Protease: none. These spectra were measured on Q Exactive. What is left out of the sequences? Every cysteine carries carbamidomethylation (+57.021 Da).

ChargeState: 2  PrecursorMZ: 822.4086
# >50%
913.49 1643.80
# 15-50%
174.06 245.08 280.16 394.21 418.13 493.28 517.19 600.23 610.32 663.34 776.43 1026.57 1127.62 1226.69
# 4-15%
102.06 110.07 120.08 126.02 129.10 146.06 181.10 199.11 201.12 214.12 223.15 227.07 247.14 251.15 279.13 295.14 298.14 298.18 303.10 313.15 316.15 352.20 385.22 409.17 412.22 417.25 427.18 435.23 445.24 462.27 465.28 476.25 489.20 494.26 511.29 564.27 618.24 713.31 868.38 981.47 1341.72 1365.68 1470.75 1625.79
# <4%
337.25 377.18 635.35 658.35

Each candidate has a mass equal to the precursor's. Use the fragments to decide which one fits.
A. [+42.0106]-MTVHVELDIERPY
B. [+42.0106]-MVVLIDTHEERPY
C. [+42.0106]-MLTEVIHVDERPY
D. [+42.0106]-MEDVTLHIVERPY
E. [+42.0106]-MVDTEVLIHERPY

Best fit: D
b and y ions matched to peaks: 6 for A, 7 for B, 6 for C, 19 for D and 9 for E.

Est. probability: 99%
Explained peaks: 279.13 [y2+], 435.23 [y3+], 564.27 [y4+], 663.34 [y5+], 776.43 [y6+], 913.49 [y7+], 1026.57 [y8+], 1127.62 [y9+], 1226.69 [y10+], 1341.72 [y11+], 1470.75 [y12+], 174.06 [b1+], 303.10 [b2+], 418.13 [b3+], 517.19 [b4+], 618.24 [b5+], 868.38 [b7+], 981.47 [b8+], 1365.68 [b11+], 600.23 [b5-H2O+], 713.31 [b6-H2O+], 146.06 [a1+], 489.20 [a4+], 1643.80 [prec+], 201.12 [internal VT], 223.15 [internal LH-CO], 227.07 [internal ED-H2O], 245.08 [internal ED], 251.15 [internal LH], 298.14 [internal DVT-H2O], 316.15 [internal DVT], 352.20 [internal TLH], 385.22 [internal VER], 465.28 [internal TLHI], 102.06 [imm. E], 110.07 [imm. H]